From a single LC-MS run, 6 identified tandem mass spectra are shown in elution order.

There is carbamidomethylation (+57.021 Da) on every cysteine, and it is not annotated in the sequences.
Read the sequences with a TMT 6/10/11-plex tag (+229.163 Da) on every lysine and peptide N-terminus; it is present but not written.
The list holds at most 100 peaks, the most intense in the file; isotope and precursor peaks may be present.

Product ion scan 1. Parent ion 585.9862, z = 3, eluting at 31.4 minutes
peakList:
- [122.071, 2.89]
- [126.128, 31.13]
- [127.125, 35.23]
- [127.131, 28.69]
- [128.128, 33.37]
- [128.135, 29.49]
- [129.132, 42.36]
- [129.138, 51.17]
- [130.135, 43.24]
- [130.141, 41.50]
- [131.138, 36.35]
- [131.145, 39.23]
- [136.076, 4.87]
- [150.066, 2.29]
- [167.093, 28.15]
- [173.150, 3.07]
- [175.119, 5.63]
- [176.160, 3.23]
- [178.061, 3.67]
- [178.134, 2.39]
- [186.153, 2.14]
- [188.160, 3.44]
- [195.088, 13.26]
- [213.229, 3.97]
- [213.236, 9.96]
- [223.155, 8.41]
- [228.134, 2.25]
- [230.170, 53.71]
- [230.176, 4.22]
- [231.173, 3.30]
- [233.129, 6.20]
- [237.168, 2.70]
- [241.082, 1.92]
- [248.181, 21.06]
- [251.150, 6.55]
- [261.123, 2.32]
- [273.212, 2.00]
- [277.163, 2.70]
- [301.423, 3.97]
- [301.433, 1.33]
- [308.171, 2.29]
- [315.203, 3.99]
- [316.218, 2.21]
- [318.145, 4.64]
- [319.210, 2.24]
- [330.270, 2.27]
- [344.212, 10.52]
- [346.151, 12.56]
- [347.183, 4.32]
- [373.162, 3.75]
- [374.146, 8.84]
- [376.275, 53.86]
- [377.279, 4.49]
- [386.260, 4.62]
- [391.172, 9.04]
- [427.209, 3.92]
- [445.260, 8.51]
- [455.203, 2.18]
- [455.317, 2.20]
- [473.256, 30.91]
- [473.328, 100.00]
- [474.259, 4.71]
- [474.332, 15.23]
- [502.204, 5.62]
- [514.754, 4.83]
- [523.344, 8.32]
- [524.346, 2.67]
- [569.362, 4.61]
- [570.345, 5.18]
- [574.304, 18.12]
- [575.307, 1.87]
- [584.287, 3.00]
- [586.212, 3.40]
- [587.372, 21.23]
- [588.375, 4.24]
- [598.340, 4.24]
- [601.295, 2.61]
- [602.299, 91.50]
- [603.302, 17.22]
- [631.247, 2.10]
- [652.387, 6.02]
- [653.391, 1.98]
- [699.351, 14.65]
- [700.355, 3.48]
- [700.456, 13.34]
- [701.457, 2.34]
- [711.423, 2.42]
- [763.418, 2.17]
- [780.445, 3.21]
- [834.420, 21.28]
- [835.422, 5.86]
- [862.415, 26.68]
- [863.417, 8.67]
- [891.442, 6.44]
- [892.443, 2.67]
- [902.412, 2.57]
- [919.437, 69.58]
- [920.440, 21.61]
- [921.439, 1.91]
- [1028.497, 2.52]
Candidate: NEEPYGHLNPK
ID confidence: 99%
PTMs: only the fixed ones; Measured neutral mass: 1754.937 Da
Peak labels: tag reporter 126.128, tag reporter 127.125, tag reporter 127.131, tag reporter 128.128, tag reporter 128.135, tag reporter 129.132, tag reporter 129.138, tag reporter 130.135, tag reporter 130.141, tag reporter 131.138, tag reporter 131.145, imm(Y) 136.076, GH-CO internal 167.093, GH internal 195.088, HL-CO internal 223.155, LN internal 228.134, intact tag 230.170, intact tag M+1 231.173, PY-CO internal 233.129, y2(2+) 237.168, HL internal 251.150, PY internal 261.123, GHL internal 308.171, a1 316.218, PYG internal 318.145, b1 344.212, y1 376.275, y1 M+1 377.279, a2 445.260, PYGH internal 455.203, y2-H2O 455.317, b2 473.256, y2 473.328, b2 M+1 474.259, y2 M+1 474.332, y3-H2O 569.362, y3-NH3 570.345, a3 574.304, a3 M+1 575.307, b3-H2O 584.287, b3 602.299, b3 M+1 603.302, b4 699.351, b4 M+1 700.355, y4 700.456, y4 M+1 701.457, a5 834.420, a5 M+1 835.422, b5 862.415, b5 M+1 863.417, a6 891.442, a6 M+1 892.443, b6-NH3 902.412, b6 919.437, b6 M+1 920.440, b6 M+2 921.439

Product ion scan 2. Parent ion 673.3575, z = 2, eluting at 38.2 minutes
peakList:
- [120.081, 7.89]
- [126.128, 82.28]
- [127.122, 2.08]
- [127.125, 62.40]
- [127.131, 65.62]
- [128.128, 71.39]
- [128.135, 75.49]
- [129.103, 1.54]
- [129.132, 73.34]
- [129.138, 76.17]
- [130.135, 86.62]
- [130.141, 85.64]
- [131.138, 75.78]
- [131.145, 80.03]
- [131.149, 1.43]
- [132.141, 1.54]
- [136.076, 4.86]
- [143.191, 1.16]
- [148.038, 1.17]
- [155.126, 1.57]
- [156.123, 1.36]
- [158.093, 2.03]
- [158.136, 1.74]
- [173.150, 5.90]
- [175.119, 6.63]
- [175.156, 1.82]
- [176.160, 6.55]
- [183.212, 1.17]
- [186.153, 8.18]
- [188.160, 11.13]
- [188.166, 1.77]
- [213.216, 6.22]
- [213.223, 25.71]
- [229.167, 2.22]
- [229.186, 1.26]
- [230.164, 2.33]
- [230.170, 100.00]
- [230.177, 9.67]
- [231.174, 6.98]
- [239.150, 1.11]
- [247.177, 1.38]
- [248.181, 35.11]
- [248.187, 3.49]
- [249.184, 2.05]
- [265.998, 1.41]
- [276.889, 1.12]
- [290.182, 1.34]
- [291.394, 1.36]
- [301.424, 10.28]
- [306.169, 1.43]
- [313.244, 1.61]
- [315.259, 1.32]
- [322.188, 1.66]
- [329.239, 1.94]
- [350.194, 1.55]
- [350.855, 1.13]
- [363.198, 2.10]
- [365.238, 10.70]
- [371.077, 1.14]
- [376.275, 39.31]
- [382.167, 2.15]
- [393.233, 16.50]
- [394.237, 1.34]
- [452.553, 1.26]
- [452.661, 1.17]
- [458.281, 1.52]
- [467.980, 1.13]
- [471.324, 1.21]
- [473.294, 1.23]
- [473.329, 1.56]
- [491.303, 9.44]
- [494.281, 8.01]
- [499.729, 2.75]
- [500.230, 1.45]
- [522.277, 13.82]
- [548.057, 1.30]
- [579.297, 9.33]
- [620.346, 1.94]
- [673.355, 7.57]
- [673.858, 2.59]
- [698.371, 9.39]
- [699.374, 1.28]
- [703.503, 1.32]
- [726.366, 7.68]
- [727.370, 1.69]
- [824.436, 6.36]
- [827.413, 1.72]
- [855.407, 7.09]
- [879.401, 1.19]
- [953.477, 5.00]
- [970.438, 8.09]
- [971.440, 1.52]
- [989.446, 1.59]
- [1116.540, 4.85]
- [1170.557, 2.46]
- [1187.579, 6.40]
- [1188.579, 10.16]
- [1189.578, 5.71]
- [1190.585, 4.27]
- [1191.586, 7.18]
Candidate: YEGFEDK
ID confidence: 99%
PTMs: only the fixed ones; Measured neutral mass: 1344.700 Da
Peak labels: imm(F) 120.081, tag reporter 126.128, tag reporter 127.122, tag reporter 127.125, tag reporter 127.131, tag reporter 128.128, tag reporter 128.135, tag reporter 129.132, tag reporter 129.138, tag reporter 130.135, tag reporter 130.141, tag reporter 131.138, tag reporter 131.145, tag reporter 131.149, tag reporter M+1 132.141, imm(Y) 136.076, intact tag 230.170, intact tag M+1 231.174, a1 365.238, y1 376.275, b1 393.233, b1 M+1 394.237, y2-H2O 473.294, y2 491.303, a2 494.281, b2 522.277, b3 579.297, y3 620.346, precursor(2+) 673.355, precursor(2+) M+1 673.858, a4 698.371, a4 M+1 699.374, b4 726.366, b4 M+1 727.370, y5 824.436, a5 827.413, b5 855.407, y6 953.477, b6 970.438, b6 M+1 971.440

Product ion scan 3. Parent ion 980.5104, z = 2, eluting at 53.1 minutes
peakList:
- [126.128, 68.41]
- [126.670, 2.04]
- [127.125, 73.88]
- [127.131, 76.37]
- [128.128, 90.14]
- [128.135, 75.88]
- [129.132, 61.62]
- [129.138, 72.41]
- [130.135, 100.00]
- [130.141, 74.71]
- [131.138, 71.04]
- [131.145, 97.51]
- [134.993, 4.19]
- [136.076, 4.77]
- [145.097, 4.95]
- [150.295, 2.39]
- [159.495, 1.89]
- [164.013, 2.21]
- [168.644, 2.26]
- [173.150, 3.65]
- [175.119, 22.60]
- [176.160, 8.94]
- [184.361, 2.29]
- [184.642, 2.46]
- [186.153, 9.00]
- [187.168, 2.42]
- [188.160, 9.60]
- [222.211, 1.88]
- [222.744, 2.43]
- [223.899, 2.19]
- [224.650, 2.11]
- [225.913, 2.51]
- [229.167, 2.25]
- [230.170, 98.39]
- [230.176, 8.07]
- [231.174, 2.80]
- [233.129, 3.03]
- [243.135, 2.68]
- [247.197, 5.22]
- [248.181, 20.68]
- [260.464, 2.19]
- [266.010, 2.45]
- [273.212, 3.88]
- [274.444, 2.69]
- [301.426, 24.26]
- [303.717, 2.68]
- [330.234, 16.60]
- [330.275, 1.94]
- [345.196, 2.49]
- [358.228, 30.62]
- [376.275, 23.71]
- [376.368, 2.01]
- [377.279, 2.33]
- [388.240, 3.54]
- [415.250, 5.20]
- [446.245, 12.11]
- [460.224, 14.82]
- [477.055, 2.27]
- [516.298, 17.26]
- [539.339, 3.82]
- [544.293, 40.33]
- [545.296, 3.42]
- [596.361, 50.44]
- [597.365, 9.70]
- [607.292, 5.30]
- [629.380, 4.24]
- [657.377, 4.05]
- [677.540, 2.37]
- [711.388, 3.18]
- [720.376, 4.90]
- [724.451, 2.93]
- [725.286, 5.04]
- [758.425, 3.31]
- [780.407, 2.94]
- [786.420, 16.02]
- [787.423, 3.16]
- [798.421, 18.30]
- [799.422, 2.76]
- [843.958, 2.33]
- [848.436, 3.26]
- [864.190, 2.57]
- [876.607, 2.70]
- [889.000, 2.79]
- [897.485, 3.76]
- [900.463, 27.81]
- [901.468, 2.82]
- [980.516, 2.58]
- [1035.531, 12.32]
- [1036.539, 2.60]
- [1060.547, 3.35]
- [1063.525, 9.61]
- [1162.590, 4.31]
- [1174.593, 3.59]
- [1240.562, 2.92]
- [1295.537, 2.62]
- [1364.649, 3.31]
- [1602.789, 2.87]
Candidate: QGELENYVSDGYK
ID confidence: 99%
PTMs: only the fixed ones; Measured neutral mass: 1959.006 Da
Peak labels: tag reporter 126.128, tag reporter 127.125, tag reporter 127.131, tag reporter 128.128, tag reporter 128.135, tag reporter 129.132, tag reporter 129.138, tag reporter 130.135, tag reporter 130.141, tag reporter 131.138, tag reporter 131.145, imm(Y) 136.076, intact tag 230.170, intact tag M+1 231.174, EL internal 243.135, a1 330.234, b1 358.228, y1 376.275, y1 M+1 377.279, b2 415.250, a3 516.298, y2 539.339, b3 544.293, b3 M+1 545.296, y3 596.361, y3 M+1 597.365, a4 629.380, b4 657.377, y4 711.388, a5 758.425, y5-H2O 780.407, b5 786.420, b5 M+1 787.423, y5 798.421, y5 M+1 799.422, y6 897.485, b6 900.463, b6 M+1 901.468, a7 1035.531, a7 M+1 1036.539, y7 1060.547, b7 1063.525, b8 1162.590, y8 1174.593, b10 1364.649, y12 1602.789

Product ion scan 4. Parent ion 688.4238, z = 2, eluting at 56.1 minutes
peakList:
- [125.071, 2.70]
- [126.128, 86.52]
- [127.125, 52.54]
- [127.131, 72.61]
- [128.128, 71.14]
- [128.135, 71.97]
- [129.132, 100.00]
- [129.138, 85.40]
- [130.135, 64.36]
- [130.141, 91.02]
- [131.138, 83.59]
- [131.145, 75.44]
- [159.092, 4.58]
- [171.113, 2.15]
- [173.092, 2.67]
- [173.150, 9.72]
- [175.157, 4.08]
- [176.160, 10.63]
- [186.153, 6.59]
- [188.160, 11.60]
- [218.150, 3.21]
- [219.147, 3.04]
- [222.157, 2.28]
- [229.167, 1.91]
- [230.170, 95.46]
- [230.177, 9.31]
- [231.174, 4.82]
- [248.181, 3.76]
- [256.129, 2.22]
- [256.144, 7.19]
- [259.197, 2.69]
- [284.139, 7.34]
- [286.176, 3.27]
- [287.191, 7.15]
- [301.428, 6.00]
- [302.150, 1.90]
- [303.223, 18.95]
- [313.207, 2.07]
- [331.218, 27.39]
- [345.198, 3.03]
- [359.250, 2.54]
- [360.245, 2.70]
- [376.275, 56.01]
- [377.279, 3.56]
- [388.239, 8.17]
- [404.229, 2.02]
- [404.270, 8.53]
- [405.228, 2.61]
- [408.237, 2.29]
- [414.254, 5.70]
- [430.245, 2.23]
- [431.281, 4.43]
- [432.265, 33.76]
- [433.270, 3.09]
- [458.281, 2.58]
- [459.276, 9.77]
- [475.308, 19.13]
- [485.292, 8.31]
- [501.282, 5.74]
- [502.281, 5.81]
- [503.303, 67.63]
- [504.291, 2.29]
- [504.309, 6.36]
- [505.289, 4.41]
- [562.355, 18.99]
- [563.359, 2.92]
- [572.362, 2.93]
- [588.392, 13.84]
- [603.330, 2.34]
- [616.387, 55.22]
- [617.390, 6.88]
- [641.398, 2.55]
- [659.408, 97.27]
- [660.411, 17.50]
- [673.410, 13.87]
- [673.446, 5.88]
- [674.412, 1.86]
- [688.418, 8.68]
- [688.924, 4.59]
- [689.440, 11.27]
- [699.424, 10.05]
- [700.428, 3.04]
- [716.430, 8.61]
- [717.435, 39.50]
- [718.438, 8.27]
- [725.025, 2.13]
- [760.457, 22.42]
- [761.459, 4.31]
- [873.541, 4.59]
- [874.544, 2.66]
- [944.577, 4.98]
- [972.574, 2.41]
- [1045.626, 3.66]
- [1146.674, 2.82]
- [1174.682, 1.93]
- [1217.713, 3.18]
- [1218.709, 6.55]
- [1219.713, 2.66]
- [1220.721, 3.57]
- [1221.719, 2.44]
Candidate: TTALTPWK
ID confidence: 99%
PTMs: only the fixed ones; Measured neutral mass: 1374.833 Da
Peak labels: tag reporter 126.128, tag reporter 127.125, tag reporter 127.131, tag reporter 128.128, tag reporter 128.135, tag reporter 129.132, tag reporter 129.138, tag reporter 130.135, tag reporter 130.141, tag reporter 131.138, tag reporter 131.145, imm(W) 159.092, TA internal 173.092, intact tag 230.170, intact tag M+1 231.174, PW-CO internal 256.144, PW internal 284.139, TAL internal 286.176, a1 303.223, b1 331.218, y1-NH3 359.250, y1 376.275, y1 M+1 377.279, a2 404.270, b2-H2O 414.254, b2 432.265, b2 M+1 433.270, a3 475.308, b3-H2O 485.292, b3 503.303, b3 M+1 504.309, y2 562.355, y2 M+1 563.359, a4 588.392, b4 616.387, b4 M+1 617.390, y3-H2O 641.398, y3 659.408, y3 M+1 660.411, precursor(2+) 688.418, precursor(2+) M+1 688.924, a5 689.440, b5-H2O 699.424, b5-H2O M+1 700.428, b5 717.435, b5 M+1 718.438, y4 760.457, y4 M+1 761.459, y5 873.541, y5 M+1 874.544, y6 944.577, y7 1045.626

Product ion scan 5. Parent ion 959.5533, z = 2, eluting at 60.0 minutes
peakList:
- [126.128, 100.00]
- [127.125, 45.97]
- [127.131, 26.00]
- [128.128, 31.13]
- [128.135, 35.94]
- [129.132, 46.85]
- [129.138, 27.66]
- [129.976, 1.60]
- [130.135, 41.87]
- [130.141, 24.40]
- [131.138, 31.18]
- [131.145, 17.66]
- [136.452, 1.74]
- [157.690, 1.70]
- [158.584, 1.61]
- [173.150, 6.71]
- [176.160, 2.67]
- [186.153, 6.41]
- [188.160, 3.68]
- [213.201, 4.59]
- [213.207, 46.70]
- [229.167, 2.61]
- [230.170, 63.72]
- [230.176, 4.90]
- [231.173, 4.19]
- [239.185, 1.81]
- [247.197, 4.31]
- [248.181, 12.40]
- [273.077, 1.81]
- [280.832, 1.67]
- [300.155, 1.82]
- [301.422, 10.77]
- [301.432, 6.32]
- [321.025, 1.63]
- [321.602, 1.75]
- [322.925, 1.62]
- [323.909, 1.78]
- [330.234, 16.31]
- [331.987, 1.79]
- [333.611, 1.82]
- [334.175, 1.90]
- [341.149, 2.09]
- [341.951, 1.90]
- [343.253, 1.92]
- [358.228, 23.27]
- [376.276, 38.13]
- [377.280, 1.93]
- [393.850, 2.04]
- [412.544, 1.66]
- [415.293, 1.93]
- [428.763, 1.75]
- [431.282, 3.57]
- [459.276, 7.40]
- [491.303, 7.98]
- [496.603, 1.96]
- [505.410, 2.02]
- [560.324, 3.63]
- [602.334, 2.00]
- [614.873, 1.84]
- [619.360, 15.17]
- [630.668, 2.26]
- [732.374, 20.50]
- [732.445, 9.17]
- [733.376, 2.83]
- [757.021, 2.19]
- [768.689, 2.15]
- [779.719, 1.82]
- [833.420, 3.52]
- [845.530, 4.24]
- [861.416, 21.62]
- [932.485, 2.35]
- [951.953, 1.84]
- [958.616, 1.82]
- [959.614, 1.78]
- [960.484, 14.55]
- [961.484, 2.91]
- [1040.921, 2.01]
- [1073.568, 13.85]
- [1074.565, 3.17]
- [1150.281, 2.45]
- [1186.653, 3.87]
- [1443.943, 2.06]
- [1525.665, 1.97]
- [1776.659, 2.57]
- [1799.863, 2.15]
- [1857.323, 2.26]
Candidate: QTTGDEVLIIQDK
ID confidence: 99%
PTMs: only the fixed ones; Measured neutral mass: 1917.092 Da
Peak labels: tag reporter 126.128, tag reporter 127.125, tag reporter 127.131, tag reporter 128.128, tag reporter 128.135, tag reporter 129.132, tag reporter 129.138, tag reporter 130.135, tag reporter 130.141, tag reporter 131.138, tag reporter 131.145, intact tag 230.170, intact tag M+1 231.173, a1 330.234, b1 358.228, y1 376.276, y1 M+1 377.280, a2 431.282, b2 459.276, y2 491.303, b3 560.324, y3-NH3 602.334, y3 619.360, b5 732.374, y4 732.445, b5 M+1 733.376, a6 833.420, y5 845.530, b6 861.416, b8 1073.568, b8 M+1 1074.565, b9 1186.653

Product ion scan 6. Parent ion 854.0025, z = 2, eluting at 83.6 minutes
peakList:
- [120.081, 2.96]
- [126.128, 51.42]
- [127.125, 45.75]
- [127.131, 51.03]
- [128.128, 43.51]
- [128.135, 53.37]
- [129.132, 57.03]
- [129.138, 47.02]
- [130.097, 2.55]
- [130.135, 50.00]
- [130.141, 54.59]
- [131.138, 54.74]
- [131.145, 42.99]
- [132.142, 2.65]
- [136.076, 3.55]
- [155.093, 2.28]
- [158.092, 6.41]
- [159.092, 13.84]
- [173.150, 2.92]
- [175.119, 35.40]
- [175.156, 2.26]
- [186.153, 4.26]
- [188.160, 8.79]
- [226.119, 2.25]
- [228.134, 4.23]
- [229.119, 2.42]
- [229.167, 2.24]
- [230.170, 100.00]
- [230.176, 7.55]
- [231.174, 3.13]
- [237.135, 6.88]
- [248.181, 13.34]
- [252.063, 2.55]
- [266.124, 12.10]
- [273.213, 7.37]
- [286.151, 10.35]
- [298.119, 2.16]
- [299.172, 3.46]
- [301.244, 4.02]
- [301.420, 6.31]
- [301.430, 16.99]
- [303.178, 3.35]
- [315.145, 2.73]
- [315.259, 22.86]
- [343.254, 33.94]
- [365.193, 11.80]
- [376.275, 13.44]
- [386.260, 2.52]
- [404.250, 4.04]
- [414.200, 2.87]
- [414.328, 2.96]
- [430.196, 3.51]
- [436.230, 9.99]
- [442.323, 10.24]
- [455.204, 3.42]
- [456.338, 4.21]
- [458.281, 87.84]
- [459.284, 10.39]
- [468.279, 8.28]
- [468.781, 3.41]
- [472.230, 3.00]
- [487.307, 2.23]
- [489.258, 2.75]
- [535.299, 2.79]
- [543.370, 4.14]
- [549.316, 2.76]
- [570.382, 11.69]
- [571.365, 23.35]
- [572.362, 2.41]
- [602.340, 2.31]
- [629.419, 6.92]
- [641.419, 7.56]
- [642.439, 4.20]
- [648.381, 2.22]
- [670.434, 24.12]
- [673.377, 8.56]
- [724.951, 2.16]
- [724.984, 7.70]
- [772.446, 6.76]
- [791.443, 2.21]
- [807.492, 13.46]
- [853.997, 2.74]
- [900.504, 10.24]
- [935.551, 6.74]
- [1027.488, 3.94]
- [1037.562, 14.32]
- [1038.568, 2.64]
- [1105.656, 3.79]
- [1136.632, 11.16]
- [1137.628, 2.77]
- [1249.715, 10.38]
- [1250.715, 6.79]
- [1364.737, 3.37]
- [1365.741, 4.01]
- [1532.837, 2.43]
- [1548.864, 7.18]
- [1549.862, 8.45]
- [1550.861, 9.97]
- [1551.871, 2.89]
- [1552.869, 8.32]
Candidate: LDIVHQVAIWQR
ID confidence: 99%
PTMs: only the fixed ones; Measured neutral mass: 1705.990 Da
Peak labels: tag reporter 126.128, tag reporter 127.125, tag reporter 127.131, tag reporter 128.128, tag reporter 128.135, tag reporter 129.132, tag reporter 129.138, tag reporter 130.135, tag reporter 130.141, tag reporter 131.138, tag reporter 131.145, tag reporter M+1 132.142, y1-NH3 158.092, imm(W) 159.092, y1 175.119, QV internal 228.134, DI internal 229.119, intact tag 230.170, intact tag M+1 231.174, VH internal 237.135, HQ internal 266.124, y2-NH3 286.151, QVA internal 299.172, y2 303.178, WQ internal 315.145, a1 315.259, b1 343.254, VHQ internal 365.193, HQVA internal 436.230, b2 458.281, b2 M+1 459.284, b6(2+) 468.279, b6(2+) M+1 468.781, y3-NH3 472.230, y3 489.258, a3 543.370, b3 571.365, y4 602.340, a4 642.439, b4 670.434, y5 673.377, y6 772.446, b5 807.492, precursor(2+) 853.997, y7 900.504, b6 935.551, y8 1037.562, y8 M+1 1038.568, b8 1105.656, y9 1136.632, y9 M+1 1137.628, y10 1249.715, y10 M+1 1250.715, y11 1364.737, y11 M+1 1365.741

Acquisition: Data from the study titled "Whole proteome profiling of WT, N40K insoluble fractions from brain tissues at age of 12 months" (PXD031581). The sample originates from Mus musculus. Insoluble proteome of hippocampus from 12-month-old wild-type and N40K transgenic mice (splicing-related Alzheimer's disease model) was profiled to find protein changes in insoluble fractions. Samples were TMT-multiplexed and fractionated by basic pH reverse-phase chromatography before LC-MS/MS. Experimental condition: run type: fraction series; material: hippocampus; time: 12 months of age; extract: RIPA-insoluble fraction (8 M urea, 2% SDS); tmt mix: wild type and N40K transgenic; fraction: 32. Cleavage enzyme: trypsin. Instrument: Q Exactive HF (fragmentation by HCD).